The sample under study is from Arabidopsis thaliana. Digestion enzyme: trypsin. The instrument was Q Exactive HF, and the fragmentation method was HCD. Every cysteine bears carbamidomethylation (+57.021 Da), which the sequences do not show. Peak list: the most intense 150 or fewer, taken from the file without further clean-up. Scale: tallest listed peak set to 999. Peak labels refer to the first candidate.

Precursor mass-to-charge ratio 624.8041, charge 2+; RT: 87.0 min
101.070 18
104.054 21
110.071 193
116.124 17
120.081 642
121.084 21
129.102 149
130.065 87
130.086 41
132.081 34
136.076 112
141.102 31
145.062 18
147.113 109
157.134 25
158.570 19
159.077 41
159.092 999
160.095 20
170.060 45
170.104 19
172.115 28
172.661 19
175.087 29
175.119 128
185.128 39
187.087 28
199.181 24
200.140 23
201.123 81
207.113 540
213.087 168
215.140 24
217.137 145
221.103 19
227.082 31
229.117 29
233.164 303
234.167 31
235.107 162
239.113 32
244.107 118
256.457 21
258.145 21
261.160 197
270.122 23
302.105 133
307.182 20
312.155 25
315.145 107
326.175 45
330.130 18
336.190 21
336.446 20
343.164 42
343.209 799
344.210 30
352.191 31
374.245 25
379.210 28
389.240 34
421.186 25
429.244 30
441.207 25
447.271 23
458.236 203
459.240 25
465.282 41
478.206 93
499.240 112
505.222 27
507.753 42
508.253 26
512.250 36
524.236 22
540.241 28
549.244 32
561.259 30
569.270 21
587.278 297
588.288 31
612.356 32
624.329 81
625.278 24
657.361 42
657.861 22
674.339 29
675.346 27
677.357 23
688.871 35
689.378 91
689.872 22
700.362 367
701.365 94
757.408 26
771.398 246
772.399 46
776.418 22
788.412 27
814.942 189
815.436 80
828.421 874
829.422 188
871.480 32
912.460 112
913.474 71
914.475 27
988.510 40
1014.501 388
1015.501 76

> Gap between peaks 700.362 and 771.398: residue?
The spacing of 71.036 matches alanine (A), whose residue mass is 71.037.

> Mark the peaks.
175.119 (y1 +R), 343.209 (y3 +PA), 458.236 (y4 +D), 587.278 (y5 +E), 700.362 (y6 +L), 771.398 (y7 +A), 828.421 (y8 +G), 1014.501 (y9 +W), 507.753 (y9^2), 235.107 (b2 +SF), 421.186 (b3 +W), 478.206 (b4 +G), 549.244 (b5 +A), 441.207 (y4-NH3), 569.270 (y5-H2O), 499.240 (y9-NH3^2), 207.113 (a2), 157.134 (int. AL-CO), 185.128 (int. AL), 213.087 (int. DP), 244.107 (int. WG), 315.145 (int. WGA), 120.081 (imm. F), 159.092 (imm. W), 121.084 (imm. F M+1), 160.095 (imm. W M+1), 344.210 (y3 M+1), 459.240 (y4 M+1), 508.253 (y9^2 M+1), 701.365 (y6 M+1), 772.399 (y7 M+1), 829.422 (y8 M+1), 1015.501 (y9 M+1)

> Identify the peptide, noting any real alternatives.
SFWGALEDPAR
Probability: 0.99